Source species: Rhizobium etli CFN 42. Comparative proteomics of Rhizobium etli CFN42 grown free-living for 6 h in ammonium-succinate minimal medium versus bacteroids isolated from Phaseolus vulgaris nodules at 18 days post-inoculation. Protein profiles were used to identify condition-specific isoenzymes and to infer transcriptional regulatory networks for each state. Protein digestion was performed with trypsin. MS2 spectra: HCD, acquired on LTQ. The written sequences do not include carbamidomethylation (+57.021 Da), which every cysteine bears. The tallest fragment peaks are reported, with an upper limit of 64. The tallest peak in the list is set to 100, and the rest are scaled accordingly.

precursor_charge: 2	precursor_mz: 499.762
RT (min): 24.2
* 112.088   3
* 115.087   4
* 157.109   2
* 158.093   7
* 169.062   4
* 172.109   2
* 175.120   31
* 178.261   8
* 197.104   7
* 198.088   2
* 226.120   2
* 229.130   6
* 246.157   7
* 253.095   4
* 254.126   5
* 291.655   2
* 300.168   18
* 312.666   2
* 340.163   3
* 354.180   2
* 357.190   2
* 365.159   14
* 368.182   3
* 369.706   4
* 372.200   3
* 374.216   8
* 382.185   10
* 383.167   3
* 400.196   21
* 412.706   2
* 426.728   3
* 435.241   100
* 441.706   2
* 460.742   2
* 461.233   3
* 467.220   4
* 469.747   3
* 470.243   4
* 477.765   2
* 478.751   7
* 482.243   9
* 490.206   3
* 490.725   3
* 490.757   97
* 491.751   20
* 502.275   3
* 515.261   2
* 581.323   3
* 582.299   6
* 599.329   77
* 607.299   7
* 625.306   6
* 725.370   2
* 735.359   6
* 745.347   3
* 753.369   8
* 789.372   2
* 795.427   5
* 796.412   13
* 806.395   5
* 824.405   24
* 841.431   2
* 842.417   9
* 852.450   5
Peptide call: EGGRPQQAR
Reliability: 0.99
Could also be: none
Chemical formula: C39H67N17O14
Intensity explained: 79%
Source protein: ATP-dependent DNA helicase protein (mgpS, Q2K320)
Measured neutral mass: 997.509 Da
Order not fixed by the main ion series: G2-R4
Ions assigned:
175.120,y1
246.157,y2
374.216,y3
502.275,y4
599.329,y5
300.168,y5++
435.241,y8++
400.196,b4
625.306,b6
753.369,b7
824.405,b8
412.706,b8++
157.109,y1-H2O
158.093,y1-NH3
229.130,y2-NH3
357.190,y3-NH3
582.299,y5-NH3
291.655,y5-NH3++
369.706,y6-NH3++
795.427,y7-NH3
852.450,y8-NH3
426.728,y8-NH3++
169.062,b2-H2O
382.185,b4-H2O
383.167,b4-NH3
607.299,b6-H2O
735.359,b7-H2O
368.182,b7-H2O++
806.395,b8-H2O
372.200,a4
725.370,a7
796.412,a8
490.757,precursor-H2O++
226.120,internal-PQ
354.180,internal-PQQ
112.088,immonium R-NH3